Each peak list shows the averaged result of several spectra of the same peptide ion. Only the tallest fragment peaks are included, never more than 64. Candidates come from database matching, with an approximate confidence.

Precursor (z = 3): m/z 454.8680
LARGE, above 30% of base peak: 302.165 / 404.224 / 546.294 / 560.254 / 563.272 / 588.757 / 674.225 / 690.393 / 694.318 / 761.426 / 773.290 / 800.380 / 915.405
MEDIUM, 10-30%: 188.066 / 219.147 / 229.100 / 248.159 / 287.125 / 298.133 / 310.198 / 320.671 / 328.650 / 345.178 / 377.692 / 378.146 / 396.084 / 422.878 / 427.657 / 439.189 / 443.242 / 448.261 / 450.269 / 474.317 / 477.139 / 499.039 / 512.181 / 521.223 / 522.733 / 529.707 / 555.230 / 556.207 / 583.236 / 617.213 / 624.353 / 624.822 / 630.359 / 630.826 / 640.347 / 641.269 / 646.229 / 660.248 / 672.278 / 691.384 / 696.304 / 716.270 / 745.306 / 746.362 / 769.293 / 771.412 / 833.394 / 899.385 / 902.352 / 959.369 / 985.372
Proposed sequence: DAGGFDC[+57.0215]HVWAK
Confidence in the match: very high, 99%
Calculated monoisotopic mass: 1361.5823 Da
Matched intensity: 23%
Bonds covered: 6 of 11
Stretches of unproven order: D1-A2, G4-F5, H8-V9, W10-K12
Interpreted peaks: 320.671 [y5++], 404.224 [y3], 512.181 [internal-DC[+57.0215]HV], 522.733 [y8-H2O++], 560.254 [y9++], 583.236 [internal-C[+57.0215]HVW], 588.757 [y10++], 640.347 [y5], 800.380 [y6], 915.405 [y7], 959.369 [b9]

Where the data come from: The material is from Zea mays. Peptide fragmentation: CID.